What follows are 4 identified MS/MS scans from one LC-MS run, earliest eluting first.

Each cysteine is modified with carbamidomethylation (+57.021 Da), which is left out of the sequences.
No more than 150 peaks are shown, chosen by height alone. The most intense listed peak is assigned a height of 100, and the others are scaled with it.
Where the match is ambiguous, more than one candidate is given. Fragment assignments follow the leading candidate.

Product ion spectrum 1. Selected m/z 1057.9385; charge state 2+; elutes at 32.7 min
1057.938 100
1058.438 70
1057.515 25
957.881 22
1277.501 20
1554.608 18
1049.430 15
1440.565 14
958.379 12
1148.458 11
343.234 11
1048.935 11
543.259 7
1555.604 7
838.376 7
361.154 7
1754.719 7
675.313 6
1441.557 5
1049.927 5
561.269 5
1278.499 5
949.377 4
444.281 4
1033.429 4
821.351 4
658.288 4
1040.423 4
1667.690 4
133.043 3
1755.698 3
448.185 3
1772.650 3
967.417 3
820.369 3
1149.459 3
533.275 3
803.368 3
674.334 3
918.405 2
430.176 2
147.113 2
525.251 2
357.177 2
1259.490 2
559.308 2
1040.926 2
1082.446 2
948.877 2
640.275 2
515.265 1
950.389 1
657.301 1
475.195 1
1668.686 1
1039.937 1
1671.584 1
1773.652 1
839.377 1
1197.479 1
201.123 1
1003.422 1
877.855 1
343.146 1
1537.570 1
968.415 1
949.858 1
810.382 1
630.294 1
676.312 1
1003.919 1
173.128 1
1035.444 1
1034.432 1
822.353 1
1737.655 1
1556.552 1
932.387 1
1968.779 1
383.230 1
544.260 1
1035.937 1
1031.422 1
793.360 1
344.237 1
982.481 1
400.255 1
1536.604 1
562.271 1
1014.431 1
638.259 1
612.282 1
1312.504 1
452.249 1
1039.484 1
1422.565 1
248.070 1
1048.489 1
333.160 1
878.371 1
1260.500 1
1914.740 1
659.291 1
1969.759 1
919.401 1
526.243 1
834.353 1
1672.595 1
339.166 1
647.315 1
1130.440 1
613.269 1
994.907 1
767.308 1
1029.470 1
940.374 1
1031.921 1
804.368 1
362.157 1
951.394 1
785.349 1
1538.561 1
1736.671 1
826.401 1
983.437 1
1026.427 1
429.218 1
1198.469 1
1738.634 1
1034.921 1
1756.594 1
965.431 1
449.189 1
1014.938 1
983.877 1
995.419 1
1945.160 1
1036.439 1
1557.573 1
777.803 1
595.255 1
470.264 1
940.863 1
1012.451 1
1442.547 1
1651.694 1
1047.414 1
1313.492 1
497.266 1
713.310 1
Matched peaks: 147.113 is y_1 | 343.234 is y_3 | 444.281 is y_4 | 559.308 is y_5 | 674.334 is y_6 | 918.405 is y_8 | 1033.429 is y_9 | 1148.458 is y_10 | 1277.501 is y_11 | 1440.565 is y_12 | 1554.608 is y_13 | 777.803 is y_13^2 | 1667.690 is y_14 | 834.353 is y_14^2 | 1754.719 is y_15 | 1914.740 is y_16 | 957.881 is y_16^2 | 1014.431 is y_17^2 | 201.123 is b_2 | 361.154 is b_3 | 448.185 is b_4 | 561.269 is b_5 | 675.313 is b_6 | 838.376 is b_7 | 967.417 is b_8 | 1082.446 is b_9 | 1197.479 is b_10 | 1312.504 is b_11 | 1671.584 is b_14 | 1772.650 is b_15 | 1968.779 is b_17 | 1130.440 is y_10-18 | 1259.490 is y_11-18 | 1422.565 is y_12-18 | 1536.604 is y_13-18 | 1537.570 is y_13-17 | 948.877 is y_16-18^2 | 343.146 is b_3-18 | 430.176 is b_4-18 | 543.259 is b_5-18 | 657.301 is b_6-18 | 658.288 is b_6-17 | 820.369 is b_7-18 | 821.351 is b_7-17 | 173.128 is a_2 | 333.160 is a_3 | 533.275 is a_5 | 647.315 is a_6 | 810.382 is a_7 | 1048.935 is p-18^2 | 1057.938 is p^2 | 248.070 is int CS | 475.195 is int CSLN | 133.043 is Imm-C(cam) | 344.237 is y_3 isotope | 362.157 is b_3 isotope | 449.189 is b_4 isotope | 544.260 is b_5-18 isotope | 562.271 is b_5 isotope | 659.291 is b_6-17 isotope | 676.312 is b_6 isotope | 822.353 is b_7-17 isotope | 839.377 is b_7 isotope | 919.401 is y_8 isotope | 958.379 is y_16^2 isotope | 968.415 is b_8 isotope | 1014.938 is y_17^2 isotope | 1034.432 is y_9 isotope | 1035.444 is y_9 2nd isotope | 1036.439 is y_9 3rd isotope | 1049.430 is p-18^2 isotope | 1049.927 is p-18^2 2nd isotope | 1058.438 is p^2 isotope | 1149.459 is y_10 isotope | 1260.500 is y_11-18 isotope | 1278.499 is y_11 isotope | 1441.557 is y_12 isotope | 1538.561 is y_13-17 isotope | 1555.604 is y_13 isotope | 1668.686 is y_14 isotope | 1672.595 is b_14 isotope | 1773.652 is b_15 isotope
Possible peptides:
  SLCSLNYEDDDEDDTPVK (near certain)

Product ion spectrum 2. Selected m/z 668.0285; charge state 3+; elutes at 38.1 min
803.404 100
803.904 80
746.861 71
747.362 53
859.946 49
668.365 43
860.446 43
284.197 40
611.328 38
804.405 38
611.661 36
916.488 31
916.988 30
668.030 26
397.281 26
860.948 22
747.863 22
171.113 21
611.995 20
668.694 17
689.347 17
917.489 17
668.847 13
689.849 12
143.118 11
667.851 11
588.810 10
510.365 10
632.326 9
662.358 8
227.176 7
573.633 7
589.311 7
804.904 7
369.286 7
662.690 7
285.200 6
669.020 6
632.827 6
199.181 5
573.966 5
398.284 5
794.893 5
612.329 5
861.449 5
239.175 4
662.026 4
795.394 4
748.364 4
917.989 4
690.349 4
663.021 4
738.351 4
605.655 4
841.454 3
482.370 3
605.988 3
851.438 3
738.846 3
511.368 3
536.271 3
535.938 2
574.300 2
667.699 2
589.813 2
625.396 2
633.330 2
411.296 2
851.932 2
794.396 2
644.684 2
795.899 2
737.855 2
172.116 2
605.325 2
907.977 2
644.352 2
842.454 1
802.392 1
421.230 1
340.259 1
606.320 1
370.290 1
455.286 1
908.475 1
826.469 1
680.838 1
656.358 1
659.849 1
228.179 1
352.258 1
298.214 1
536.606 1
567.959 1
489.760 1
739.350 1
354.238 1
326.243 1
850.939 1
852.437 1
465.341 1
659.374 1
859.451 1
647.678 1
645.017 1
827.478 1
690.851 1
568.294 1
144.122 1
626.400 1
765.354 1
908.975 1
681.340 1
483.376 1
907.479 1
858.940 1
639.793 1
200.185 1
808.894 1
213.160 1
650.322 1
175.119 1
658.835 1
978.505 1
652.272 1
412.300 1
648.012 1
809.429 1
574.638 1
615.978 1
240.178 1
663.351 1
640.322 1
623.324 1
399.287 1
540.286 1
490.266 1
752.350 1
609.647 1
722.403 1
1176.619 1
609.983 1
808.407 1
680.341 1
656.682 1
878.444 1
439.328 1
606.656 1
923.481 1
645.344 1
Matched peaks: 175.119 is y_1 | 841.454 is y_7 | 421.230 is y_7^2 | 978.505 is y_8 | 489.760 is y_8^2 | 540.286 is y_9^2 | 1176.619 is y_10 | 588.810 is y_10^2 | 632.326 is y_11^2 | 689.347 is y_12^2 | 746.861 is y_13^2 | 803.404 is y_14^2 | 859.946 is y_15^2 | 573.633 is y_15^3 | 916.488 is y_16^2 | 611.328 is y_16^3 | 644.352 is y_17^3 | 171.113 is b_2 | 284.197 is b_3 | 397.281 is b_4 | 510.365 is b_5 | 625.396 is b_6 | 826.469 is b_8 | 808.407 is b_15^2 | 623.324 is y_11-18^2 | 680.341 is y_12-18^2 | 680.838 is y_12-17^2 | 737.855 is y_13-18^2 | 738.351 is y_13-17^2 | 794.396 is y_14-18^2 | 794.893 is y_14-17^2 | 850.939 is y_15-18^2 | 851.438 is y_15-17^2 | 907.479 is y_16-18^2 | 907.977 is y_16-17^2 | 722.403 is b_7-17 | 143.118 is a_2 | 369.286 is a_4 | 482.370 is a_5 | 662.026 is p-18^3 | 662.358 is p-17^3 | 668.030 is p^3 | 199.181 is int LL-28 | 213.160 is int VL | 227.176 is int LL | 326.243 is int VLL | 340.259 is int LLL | 439.328 is int VLLL | 455.286 is int LLLD | 144.122 is a_2 isotope | 172.116 is b_2 isotope | 200.185 is int LL-28 isotope | 228.179 is int LL isotope | 285.200 is b_3 isotope | 370.290 is a_4 isotope | 398.284 is b_4 isotope | 399.287 is b_4 2nd isotope | 483.376 is a_5 isotope | 490.266 is y_8^2 isotope | 511.368 is b_5 isotope | 573.966 is y_15^3 isotope | 574.300 is y_15^3 2nd isotope | 574.638 is y_15^3 3rd isotope | 589.311 is y_10^2 isotope | 589.813 is y_10^2 2nd isotope | 611.661 is y_16^3 isotope | 611.995 is y_16^3 2nd isotope | 612.329 is y_16^3 3rd isotope | 626.400 is b_6 isotope | 632.827 is y_11^2 isotope | 633.330 is y_11^2 2nd isotope | 644.684 is y_17^3 isotope | 645.017 is y_17^3 2nd isotope | 662.690 is p-17^3 isotope | 663.021 is p-17^3 2nd isotope | 663.351 is p-17^3 3rd isotope | 668.365 is p^3 isotope | 668.694 is p^3 2nd isotope | 681.340 is y_12-17^2 isotope | 689.849 is y_12^2 isotope | 690.349 is y_12^2 2nd isotope | 690.851 is y_12^2 3rd isotope | 738.846 is y_13-17^2 isotope | 739.350 is y_13-17^2 2nd isotope | 747.362 is y_13^2 isotope | 747.863 is y_13^2 2nd isotope | 748.364 is y_13^2 3rd isotope | 795.394 is y_14-17^2 isotope | 795.899 is y_14-17^2 2nd isotope | 803.904 is y_14^2 isotope | 804.405 is y_14^2 2nd isotope | 804.904 is y_14^2 3rd isotope | 827.478 is b_8 isotope | 842.454 is y_7 isotope | 851.932 is y_15-17^2 isotope | 852.437 is y_15-17^2 2nd isotope | 860.446 is y_15^2 isotope | 860.948 is y_15^2 2nd isotope | 861.449 is y_15^2 3rd isotope | 908.475 is y_16-17^2 isotope | 908.975 is y_16-17^2 2nd isotope | 916.988 is y_16^2 isotope | 917.489 is y_16^2 2nd isotope | 917.989 is y_16^2 3rd isotope
Possible peptides:
  AVLLLDNSPTHPNENVLR (very likely)

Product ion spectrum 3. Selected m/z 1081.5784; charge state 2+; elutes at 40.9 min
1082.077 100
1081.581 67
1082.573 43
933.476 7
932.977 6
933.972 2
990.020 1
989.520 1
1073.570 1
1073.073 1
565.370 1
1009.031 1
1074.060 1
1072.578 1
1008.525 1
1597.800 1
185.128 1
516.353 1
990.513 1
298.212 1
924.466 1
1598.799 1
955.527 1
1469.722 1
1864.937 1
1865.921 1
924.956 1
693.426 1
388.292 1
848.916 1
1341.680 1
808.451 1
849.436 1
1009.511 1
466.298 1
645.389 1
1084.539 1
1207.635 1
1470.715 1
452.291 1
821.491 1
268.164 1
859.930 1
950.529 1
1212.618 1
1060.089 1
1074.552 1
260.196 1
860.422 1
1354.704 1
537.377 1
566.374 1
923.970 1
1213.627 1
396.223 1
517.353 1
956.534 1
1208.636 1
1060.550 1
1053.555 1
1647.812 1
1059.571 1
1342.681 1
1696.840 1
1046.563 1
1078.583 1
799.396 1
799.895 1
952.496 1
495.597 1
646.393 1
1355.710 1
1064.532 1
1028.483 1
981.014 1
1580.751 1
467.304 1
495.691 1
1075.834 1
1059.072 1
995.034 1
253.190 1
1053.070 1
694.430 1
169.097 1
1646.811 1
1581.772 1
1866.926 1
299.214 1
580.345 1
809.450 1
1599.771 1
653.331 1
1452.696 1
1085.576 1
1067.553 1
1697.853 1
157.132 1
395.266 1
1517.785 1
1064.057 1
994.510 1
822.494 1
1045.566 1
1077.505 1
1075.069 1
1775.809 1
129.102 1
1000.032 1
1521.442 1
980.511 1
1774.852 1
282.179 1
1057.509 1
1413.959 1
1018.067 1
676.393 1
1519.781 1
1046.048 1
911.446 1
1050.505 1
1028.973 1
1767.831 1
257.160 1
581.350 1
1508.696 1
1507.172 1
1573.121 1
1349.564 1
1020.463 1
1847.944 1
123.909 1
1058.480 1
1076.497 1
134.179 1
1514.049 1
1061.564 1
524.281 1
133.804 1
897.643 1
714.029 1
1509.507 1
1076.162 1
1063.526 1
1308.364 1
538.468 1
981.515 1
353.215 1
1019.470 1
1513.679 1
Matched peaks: 260.196 is y_2 | 388.292 is y_3 | 516.353 is y_4 | 645.389 is y_5 | 808.451 is y_6 | 955.527 is y_7 | 1212.618 is y_9 | 1341.680 is y_10 | 1469.722 is y_11 | 1597.800 is y_12 | 799.396 is y_12^2 | 1696.840 is y_13 | 848.916 is y_13^2 | 1864.937 is y_15 | 932.977 is y_15^2 | 989.520 is y_16^2 | 1046.048 is y_17^2 | 185.128 is b_2 | 298.212 is b_3 | 395.266 is b_4 | 466.298 is b_5 | 565.370 is b_6 | 693.426 is b_7 | 821.491 is b_8 | 950.529 is b_9 | 1078.583 is b_10 | 1207.635 is b_11 | 1354.704 is b_12 | 1517.785 is b_13 | 1646.811 is b_14 | 1774.852 is b_15 | 1008.525 is b_17^2 | 129.102 is y_1-18 | 1067.553 is y_8-17 | 1452.696 is y_11-17 | 1580.751 is y_12-17 | 1847.944 is y_15-17 | 923.970 is y_15-18^2 | 924.466 is y_15-17^2 | 980.511 is y_16-18^2 | 981.014 is y_16-17^2 | 676.393 is b_7-17 | 157.132 is a_2 | 537.377 is a_6 | 1072.578 is p-18^2 | 1073.073 is p-17^2 | 1081.581 is p^2 | 169.097 is int PA | 257.160 is int QK | 268.164 is int PAV | 282.179 is int LPA | 396.223 is int PAVQ | 524.281 is int PAVQQ | 299.214 is b_3 isotope | 467.304 is b_5 isotope | 517.353 is y_4 isotope | 566.374 is b_6 isotope | 646.393 is y_5 isotope | 694.430 is b_7 isotope | 799.895 is y_12^2 isotope | 809.450 is y_6 isotope | 822.494 is b_8 isotope | 933.476 is y_15^2 isotope | 933.972 is y_15^2 2nd isotope | 956.534 is y_7 isotope | 981.515 is y_16-17^2 isotope | 990.020 is y_16^2 isotope | 990.513 is y_16^2 2nd isotope | 1009.031 is b_17^2 isotope | 1073.570 is p-17^2 isotope | 1082.077 is p^2 isotope | 1082.573 is p^2 2nd isotope | 1208.636 is b_11 isotope | 1213.627 is y_9 isotope | 1342.681 is y_10 isotope | 1355.710 is b_12 isotope | 1470.715 is y_11 isotope | 1598.799 is y_12 isotope | 1647.812 is b_14 isotope | 1697.853 is y_13 isotope
Possible peptides:
  ALLPAVQQEQEFYEQKIK (near certain)

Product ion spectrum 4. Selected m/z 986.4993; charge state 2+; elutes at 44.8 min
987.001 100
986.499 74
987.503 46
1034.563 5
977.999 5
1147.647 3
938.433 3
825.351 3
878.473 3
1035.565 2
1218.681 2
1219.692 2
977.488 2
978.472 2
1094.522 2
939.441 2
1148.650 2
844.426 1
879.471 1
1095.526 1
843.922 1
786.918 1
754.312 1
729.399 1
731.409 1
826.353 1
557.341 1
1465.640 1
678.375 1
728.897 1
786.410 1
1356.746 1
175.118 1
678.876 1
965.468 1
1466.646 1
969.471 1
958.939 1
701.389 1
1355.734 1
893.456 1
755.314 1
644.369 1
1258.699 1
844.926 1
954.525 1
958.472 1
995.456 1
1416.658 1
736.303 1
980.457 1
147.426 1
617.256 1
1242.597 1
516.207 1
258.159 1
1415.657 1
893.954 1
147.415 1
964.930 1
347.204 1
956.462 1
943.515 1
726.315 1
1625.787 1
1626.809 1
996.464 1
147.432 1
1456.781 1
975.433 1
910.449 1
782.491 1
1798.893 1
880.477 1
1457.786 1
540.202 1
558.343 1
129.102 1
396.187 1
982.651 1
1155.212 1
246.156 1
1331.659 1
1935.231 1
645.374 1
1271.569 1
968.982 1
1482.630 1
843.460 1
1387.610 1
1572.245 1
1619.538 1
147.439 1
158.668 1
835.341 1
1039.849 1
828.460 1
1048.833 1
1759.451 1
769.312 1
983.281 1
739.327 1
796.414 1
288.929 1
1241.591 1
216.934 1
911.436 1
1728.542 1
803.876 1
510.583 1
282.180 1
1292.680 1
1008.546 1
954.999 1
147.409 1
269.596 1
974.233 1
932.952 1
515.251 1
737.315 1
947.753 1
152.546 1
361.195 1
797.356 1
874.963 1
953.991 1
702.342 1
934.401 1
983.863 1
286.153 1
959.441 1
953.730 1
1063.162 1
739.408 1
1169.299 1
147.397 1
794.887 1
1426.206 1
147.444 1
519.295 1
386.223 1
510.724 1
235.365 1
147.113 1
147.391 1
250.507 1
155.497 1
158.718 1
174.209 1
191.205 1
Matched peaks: 175.118 is y_1 | 246.156 is y_2 | 347.204 is y_3 | 557.341 is y_5 | 644.369 is y_6 | 731.409 is y_7 | 878.473 is y_8 | 1034.563 is y_10 | 1147.647 is y_11 | 1218.681 is y_12 | 1355.734 is y_13 | 678.375 is y_13^2 | 1456.781 is y_14 | 728.897 is y_14^2 | 786.410 is y_15^2 | 843.922 is y_16^2 | 893.456 is y_17^2 | 286.153 is b_2 | 516.207 is b_4 | 617.256 is b_5 | 754.312 is b_6 | 825.351 is b_7 | 938.433 is b_8 | 995.456 is b_9 | 1094.522 is b_10 | 1241.591 is b_11 | 1415.657 is b_13 | 1625.787 is b_15 | 736.303 is b_6-18 | 258.159 is a_2 | 726.315 is a_6 | 797.356 is a_7 | 977.488 is p-18^2 | 986.499 is p^2 | 558.343 is y_5 isotope | 645.374 is y_6 isotope | 678.876 is y_13^2 isotope | 729.399 is y_14^2 isotope | 755.314 is b_6 isotope | 786.918 is y_15^2 isotope | 826.353 is b_7 isotope | 844.426 is y_16^2 isotope | 844.926 is y_16^2 2nd isotope | 879.471 is y_8 isotope | 880.477 is y_8 2nd isotope | 893.954 is y_17^2 isotope | 939.441 is b_8 isotope | 987.001 is p^2 isotope | 987.503 is p^2 2nd isotope | 996.464 is b_9 isotope | 1035.565 is y_10 isotope | 1095.526 is b_10 isotope | 1148.650 is y_11 isotope | 1219.692 is y_12 isotope | 1356.746 is y_13 isotope | 1416.658 is b_13 isotope | 1457.786 is y_14 isotope
Possible peptides:
  WVDDTHALGVFSSPITAR (near certain)

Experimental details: Sample conditions: run type: standard. The method of fragmentation was HCD. No biological sample was used; the peptides were synthesised.